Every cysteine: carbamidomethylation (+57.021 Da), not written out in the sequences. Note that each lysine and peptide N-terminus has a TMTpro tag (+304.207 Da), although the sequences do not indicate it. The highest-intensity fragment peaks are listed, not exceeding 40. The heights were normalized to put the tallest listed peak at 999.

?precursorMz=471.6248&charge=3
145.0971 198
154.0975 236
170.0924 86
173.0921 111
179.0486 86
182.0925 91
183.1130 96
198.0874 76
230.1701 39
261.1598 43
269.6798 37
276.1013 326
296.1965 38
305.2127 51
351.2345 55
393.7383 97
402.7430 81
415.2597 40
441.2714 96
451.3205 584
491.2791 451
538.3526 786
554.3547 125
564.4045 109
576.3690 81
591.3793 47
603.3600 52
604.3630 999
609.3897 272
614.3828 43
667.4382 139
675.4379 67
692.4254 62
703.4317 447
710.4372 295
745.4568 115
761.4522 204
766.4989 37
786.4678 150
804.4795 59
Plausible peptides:
1. GELVTASK: 0.99
Modifications: only the fixed ones; Calculated monoisotopic mass: 1411.8532 Da; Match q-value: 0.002; Protein match: Alpha-adducin (Add1, Q9QYC0); Position in protein: 536-543; Organism: Mus musculus; Neutral mass: 1411.853 Da; Order not fixed by the main ion series: G1-E2
Peak annotations:
145.0971 198 [TA-28 internal]
154.0975 236 [none]
170.0924 86 [none]
173.0921 111 [TA internal]
179.0486 86 [none]
182.0925 91 [none]
183.1130 96 [none]
198.0874 76 [none]
230.1701 39 [none]
261.1598 43 [none]
269.6798 37 [y2^2]
276.1013 326 [none]
296.1965 38 [y3-18^2]
305.2127 51 [intact tag]
351.2345 55 [none]
393.7383 97 [none]
402.7430 81 [none]
415.2597 40 [none]
441.2714 96 [none]
451.3205 584 [y1]
491.2791 451 [b2]
538.3526 786 [y2]
554.3547 125 [none]
564.4045 109 [none]
576.3690 81 [a3]
591.3793 47 [y3-18]
603.3600 52 [none]
604.3630 999 [b3]
609.3897 272 [y3]
614.3828 43 [none]
667.4382 139 [none]
675.4379 67 [a4]
692.4254 62 [y4-18]
703.4317 447 [b4]
710.4372 295 [y4]
745.4568 115 [none]
761.4522 204 [none]
766.4989 37 [none]
786.4678 150 [b5-18]
804.4795 59 [b5]

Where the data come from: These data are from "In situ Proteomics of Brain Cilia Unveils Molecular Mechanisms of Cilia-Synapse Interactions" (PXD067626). In terms of species, the sample is from Mus musculus. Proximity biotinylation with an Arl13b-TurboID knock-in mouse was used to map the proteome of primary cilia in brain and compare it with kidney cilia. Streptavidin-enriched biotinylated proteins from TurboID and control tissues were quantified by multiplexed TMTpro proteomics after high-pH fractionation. Experimental condition: extract: streptavidin-enriched biotinylated proteins; fraction: fraction 6. Protein digestion was performed with trypsin. Fragmented by HCD.